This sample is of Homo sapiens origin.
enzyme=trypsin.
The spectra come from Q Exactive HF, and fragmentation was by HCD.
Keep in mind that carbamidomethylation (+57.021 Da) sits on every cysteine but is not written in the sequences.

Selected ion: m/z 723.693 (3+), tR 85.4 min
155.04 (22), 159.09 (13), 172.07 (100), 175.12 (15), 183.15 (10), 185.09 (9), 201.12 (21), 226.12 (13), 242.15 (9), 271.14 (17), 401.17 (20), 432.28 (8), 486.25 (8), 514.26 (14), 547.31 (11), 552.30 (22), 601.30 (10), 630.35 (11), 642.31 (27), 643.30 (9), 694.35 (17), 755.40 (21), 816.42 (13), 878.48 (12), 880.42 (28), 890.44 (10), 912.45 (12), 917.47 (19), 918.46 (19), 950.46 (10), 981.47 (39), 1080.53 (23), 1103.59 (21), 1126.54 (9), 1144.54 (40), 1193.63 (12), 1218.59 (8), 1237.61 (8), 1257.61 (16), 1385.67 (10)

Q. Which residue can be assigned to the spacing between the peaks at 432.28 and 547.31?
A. That is a gap of 115.03, so it matches aspartate (D) (residue mass 115.03).

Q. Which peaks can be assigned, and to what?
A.
432.28: y(4)
547.31: y(5) +D
694.35: y(6) +M[+15.9949]
880.42: y(7) +W
981.47: y(8) +T
1144.54: y(9) +Y
1257.61: y(10) +I
1385.67: y(11) +Q
172.07: b(2) +GN
271.14: b(3) +V
912.45: b(9)
630.35: y(6)-CH4SO
816.42: y(7)-CH4SO
1080.53: y(9)-CH4SO
1126.54: y(9)-H2O
155.04: b(2)-NH3
185.09: internal-PS
242.15: internal-LQ
401.17: internal-PSSE
642.31: internal-PSSELQ
159.09: immonium W

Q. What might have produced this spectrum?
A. GNVPSSELQIYTWM[+15.9949]DATLK [99%]

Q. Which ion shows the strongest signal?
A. m/z 172.07 = b(2); the first 2 residues (GN), charge 1+.

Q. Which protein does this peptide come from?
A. Histone deacetylase complex subunit SAP18 (SAP18, O00422), residues 49 to 67.

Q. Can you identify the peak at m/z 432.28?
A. Identity of m/z 432.28: y(4) - the last 4 residues (ATLK), charge 1+.